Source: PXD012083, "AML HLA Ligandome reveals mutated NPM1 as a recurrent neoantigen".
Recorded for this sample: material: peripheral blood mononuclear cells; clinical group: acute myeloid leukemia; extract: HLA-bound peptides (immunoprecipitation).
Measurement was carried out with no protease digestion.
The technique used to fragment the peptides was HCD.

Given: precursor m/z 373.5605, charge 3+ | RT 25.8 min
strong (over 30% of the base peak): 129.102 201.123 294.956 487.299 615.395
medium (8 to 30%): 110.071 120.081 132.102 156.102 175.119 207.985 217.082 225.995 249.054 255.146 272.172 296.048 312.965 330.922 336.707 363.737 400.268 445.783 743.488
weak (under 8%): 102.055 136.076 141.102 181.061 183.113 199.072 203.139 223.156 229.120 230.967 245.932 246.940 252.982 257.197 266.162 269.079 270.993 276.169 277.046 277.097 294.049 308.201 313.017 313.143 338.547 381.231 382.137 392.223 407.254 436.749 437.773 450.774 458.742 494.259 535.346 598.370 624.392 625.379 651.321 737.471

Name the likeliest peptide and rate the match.
DIFKKSKPR (prob. 99%)

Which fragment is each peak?
120.081 Imm-F, 175.119 y1, 201.123 a2, 229.120 b2, 255.146 y2-NH3, 257.197 internal KK, 272.172 y2, 276.169 internal FK, 308.201 y5^2, 363.737 y6-NH3^2, 400.268 y3, 445.783 y7^2, 487.299 y4, 598.370 y5-NH3, 615.395 y5, 743.488 y6